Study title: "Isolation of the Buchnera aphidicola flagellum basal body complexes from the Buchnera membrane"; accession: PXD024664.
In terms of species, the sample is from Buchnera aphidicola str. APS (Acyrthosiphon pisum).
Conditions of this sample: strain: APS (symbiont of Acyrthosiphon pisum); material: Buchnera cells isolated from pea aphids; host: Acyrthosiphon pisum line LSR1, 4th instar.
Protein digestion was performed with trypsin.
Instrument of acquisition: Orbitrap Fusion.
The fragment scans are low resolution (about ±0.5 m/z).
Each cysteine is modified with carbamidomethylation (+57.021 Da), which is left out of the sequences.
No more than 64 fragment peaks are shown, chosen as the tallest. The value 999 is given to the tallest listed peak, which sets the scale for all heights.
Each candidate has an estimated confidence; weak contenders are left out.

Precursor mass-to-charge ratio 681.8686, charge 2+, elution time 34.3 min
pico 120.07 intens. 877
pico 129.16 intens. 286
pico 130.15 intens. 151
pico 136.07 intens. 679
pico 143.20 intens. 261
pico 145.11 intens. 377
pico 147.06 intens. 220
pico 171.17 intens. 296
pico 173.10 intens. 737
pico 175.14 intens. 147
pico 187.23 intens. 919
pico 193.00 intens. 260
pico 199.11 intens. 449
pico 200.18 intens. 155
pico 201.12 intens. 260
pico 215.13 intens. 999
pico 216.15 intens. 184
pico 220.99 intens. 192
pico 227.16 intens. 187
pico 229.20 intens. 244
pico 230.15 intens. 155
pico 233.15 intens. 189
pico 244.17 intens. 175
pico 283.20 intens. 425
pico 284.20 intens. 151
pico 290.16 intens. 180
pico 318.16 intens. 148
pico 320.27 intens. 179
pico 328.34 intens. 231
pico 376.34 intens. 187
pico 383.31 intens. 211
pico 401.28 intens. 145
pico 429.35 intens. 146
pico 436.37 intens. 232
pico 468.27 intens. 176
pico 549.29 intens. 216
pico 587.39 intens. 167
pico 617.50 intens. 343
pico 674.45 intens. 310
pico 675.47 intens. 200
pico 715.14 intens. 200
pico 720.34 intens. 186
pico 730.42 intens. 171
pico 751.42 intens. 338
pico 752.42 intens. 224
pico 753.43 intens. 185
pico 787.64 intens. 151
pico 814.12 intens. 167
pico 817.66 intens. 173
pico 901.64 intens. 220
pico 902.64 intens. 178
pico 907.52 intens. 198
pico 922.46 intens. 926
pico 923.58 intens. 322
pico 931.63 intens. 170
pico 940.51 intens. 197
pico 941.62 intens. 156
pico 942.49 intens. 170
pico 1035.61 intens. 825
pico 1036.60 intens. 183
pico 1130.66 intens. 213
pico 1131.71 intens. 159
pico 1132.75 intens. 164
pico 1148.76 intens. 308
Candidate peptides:
1. TLIISDNGIGMTK: high
Elemental formula: C58H103N15O20S; Intensity explained: 34%; Backbone bonds with an ion: 7 of 12; Protein match: Chaperone protein HtpG (htpG, P57555)
Assignments: 147.06 -> y1 | 436.37 -> y4 | 549.29 -> y5 | 720.34 -> y7 | 922.46 -> y9 | 1035.61 -> y10 | 1148.76 -> y11 | 215.13 -> b2 | 328.34 -> b3 | 129.16 -> y1-H2O | 1130.66 -> y11-H2O | 187.23 -> a2 | 923.58 -> y9+i | 1036.60 -> y10+i | 1131.71 -> y11-H2O+i